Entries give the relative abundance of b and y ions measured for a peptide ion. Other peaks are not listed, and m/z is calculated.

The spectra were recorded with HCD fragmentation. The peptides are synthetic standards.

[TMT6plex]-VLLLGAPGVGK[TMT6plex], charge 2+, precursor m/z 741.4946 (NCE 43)
329.24=80.0 "b1"
376.28=25.0 "y1"
433.30=29.0 "y2"
442.32=100.0 "b2"
532.37=10.0 "y3"
555.41=75.0 "b3"
589.39=9.0 "y4"
668.49=19.0 "b4"
686.44=92.0 "y5"
725.51=42.0 "b5"
757.48=9.0 "y6"
796.55=14.0 "b6"
814.50=18.0 "y7"
927.58=15.0 "y8"

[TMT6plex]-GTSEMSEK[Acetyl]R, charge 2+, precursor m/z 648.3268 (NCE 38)
175.12=60.0 "y1"
287.19=11.0 "b1"
345.22=100.0 "y2"
388.24=9.0 "b2"
475.27=9.0 "b3"
604.31=40.0 "b4"
692.34=21.0 "y5"
735.35=26.0 "b5"
821.38=9.0 "y6"
822.39=28.0 "b6"
908.41=10.0 "y7"
951.43=60.0 "b7"
1009.46=12.0 "y8"
1121.53=17.0 "b8"

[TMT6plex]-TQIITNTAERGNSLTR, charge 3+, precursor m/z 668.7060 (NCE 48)
175.12=68.0 "y1"
276.17=9.0 "y2"
331.22=31.0 "b1"
389.25=6.0 "y3"
402.23=5.0 "y7(2+)"
459.28=100.0 "b2"
476.28=7.0 "y4"
502.27=2.0 "y9(2+)"
572.36=56.0 "b3"
590.33=4.0 "y5"
609.81=1.0 "y11(2+)"
647.35=16.0 "y6"
679.39=1.0 "b10(2+)"
685.44=15.0 "b4"
716.88=1.0 "y13(2+)"
764.92=1.0 "b12(2+)"
773.42=2.0 "y14(2+)"
808.43=1.0 "b13(2+)"
837.45=1.0 "y15(2+)"
900.54=3.0 "b6"

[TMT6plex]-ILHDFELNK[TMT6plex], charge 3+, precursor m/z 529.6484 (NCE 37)
297.20=30.0 "b3(2+)"
343.25=13.0 "b1"
354.72=100.0 "b4(2+)"
376.28=16.0 "y1"
428.25=15.0 "b5(2+)"
456.34=41.0 "b2"
490.32=39.0 "y2"
492.77=21.0 "b6(2+)"
549.31=2.0 "b7(2+)"
593.40=8.0 "b3"
603.40=28.0 "y3"
708.42=15.0 "b4"
732.45=13.0 "y4"
855.49=2.0 "b5"
879.51=6.0 "y5"
984.54=2.0 "b6"
994.54=3.0 "y6"

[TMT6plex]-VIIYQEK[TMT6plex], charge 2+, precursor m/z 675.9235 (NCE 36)
329.24=100.0 "b1"
376.28=41.0 "y1"
442.32=84.0 "b2"
505.32=30.0 "y2"
555.41=61.0 "b3"
633.38=34.0 "y3"
718.47=23.0 "b4"
796.44=65.0 "y4"
846.53=16.0 "b5"
909.52=46.0 "y5"
975.57=12.0 "b6"
1022.61=52.0 "y6"

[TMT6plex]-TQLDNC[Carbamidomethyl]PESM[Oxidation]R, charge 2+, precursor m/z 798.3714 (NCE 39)
175.12=46.0 "y1"
322.15=2.0 "y2"
331.22=46.0 "b1"
409.19=10.0 "y3"
459.28=50.0 "b2"
572.36=27.0 "b3"
635.28=3.0 "y5"
687.39=100.0 "b4"
795.31=1.0 "y6"
801.43=30.0 "b5"
909.36=6.0 "y7"
961.46=37.0 "b6"
1024.38=1.0 "y8"
1058.51=3.0 "b7"
1137.47=1.0 "y9"
1187.56=16.0 "b8"
1274.59=4.0 "b9"